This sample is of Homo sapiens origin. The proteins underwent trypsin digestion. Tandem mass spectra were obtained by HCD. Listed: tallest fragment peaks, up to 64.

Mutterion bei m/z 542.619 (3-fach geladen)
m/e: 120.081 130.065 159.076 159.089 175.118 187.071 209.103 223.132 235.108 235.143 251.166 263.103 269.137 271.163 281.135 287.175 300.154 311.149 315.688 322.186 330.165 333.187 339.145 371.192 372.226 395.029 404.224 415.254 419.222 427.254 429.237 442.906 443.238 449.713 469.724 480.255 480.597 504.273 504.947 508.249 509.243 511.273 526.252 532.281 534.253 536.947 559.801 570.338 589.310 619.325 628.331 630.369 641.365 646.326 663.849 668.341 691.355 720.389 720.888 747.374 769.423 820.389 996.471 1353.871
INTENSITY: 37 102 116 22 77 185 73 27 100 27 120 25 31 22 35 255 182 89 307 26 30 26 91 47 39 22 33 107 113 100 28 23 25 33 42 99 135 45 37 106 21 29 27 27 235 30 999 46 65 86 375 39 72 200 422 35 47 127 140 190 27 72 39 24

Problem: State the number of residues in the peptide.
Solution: 14 amino acid residues.

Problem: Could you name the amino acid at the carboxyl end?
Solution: Arginine [R].

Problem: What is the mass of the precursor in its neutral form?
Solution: 1624.835 Da, the result of (m/z minus 1.00728) times 3.

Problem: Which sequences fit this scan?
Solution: DALAHPYLDEGRLR
Chance of being right: 99%

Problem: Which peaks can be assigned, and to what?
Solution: 559.801 = y9^2; 663.849 = y11^2; 628.331 = y10^2; 315.688 = y5^2; 187.071 = b2; 300.154 = b3; 720.888 = y12^2 M+1; 480.597 = y12^3; 720.389 = y12^2; 251.166 = y4^2; 159.076 = a2; 508.249 = b5; 480.255 = a5; 619.325 = y10-18^2; 175.118 = y1; 209.103 = internal AH; 371.192 = b4; 504.273 = y13^3; 996.471 = b9; 630.369 = y5; 536.947 = prec-17^3; 511.273 = y8^2; 322.186 = internal LAH